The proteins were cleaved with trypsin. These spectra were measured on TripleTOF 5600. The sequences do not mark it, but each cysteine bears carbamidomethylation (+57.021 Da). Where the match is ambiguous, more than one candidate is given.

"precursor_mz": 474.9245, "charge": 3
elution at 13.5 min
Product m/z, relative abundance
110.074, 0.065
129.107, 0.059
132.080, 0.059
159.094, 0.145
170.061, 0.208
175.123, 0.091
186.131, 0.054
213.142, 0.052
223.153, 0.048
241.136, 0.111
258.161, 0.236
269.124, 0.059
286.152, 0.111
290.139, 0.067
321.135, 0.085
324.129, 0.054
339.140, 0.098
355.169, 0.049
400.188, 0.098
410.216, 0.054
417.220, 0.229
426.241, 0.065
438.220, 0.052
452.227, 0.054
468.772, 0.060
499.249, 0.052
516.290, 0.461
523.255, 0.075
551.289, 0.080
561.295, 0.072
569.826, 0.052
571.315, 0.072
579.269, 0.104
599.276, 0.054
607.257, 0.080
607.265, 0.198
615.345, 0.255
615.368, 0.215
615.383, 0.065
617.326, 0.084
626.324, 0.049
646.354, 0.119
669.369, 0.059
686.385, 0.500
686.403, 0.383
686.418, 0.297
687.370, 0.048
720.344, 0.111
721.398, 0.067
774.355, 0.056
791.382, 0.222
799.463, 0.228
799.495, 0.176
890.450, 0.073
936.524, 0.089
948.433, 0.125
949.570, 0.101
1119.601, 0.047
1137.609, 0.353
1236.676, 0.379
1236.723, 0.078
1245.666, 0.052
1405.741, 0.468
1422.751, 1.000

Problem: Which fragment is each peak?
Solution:
* 417.220 = y3+
* 516.290 = y4+
* 615.368 = y5+
* 686.403 = y6+
* 799.463 = y7+
* 936.524 = y8+
* 468.772 = y8++
* 1137.609 = y10+
* 1236.676 = y11+
* 286.152 = b2+
* 400.188 = y3-NH3+
* 669.369 = y6-NH3+
* 1119.601 = y10-H2O+
* 607.265 = b5-NH3+
* 720.344 = b6-NH3+
* 791.382 = b7-NH3+
* 890.450 = b8-NH3+
* 258.161 = a2+
* 1422.751 = prec+
* 339.140 = int NSH
* 452.227 = int NSHL
* 110.074 = imm(H)
* 159.094 = imm(W)

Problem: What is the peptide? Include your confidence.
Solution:
1) WVNSHLAVVNQR, near certain, 99%

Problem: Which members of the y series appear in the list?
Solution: y3, y4, y5, y6, y7, y8, y10 and y11.

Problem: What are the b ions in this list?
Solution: b2.

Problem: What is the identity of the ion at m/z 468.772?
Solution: m/z 468.772 is labelled y8++, which refers to the last 8 residues (HLAVVNQR), charge 2+.

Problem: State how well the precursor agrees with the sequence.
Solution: The theoretical m/z is 474.9249, which gives an error of -0.8 ppm.